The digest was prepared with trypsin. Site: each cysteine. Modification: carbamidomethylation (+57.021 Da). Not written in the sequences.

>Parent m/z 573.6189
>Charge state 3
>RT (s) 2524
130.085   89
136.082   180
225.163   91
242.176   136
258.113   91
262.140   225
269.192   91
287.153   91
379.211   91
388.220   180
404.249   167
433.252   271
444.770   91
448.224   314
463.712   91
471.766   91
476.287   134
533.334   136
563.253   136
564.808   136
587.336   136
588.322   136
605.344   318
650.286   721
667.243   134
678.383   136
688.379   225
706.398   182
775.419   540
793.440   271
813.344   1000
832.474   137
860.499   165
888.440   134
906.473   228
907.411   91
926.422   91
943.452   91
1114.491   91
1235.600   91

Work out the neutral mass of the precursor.
1717.835 Da, the result of (m/z minus 1.00728) times 3.

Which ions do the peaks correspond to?
130.085,y(1)-NH3
262.140,y(2)
388.220,b(7)-H2O^2
433.252,b(3)
448.224,y(3)
463.712,y(7)^2
563.253,y(4)
587.336,b(5)-H2O
588.322,b(5)-NH3
605.344,b(5)
650.286,y(5)
688.379,b(6)-H2O
706.398,b(6)
775.419,b(7)-H2O
793.440,b(7)
813.344,y(6)
906.473,b(8)
926.422,y(7)
1114.491,y(9)

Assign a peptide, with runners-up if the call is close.
1. RLYATTSLYSDWDK (99%)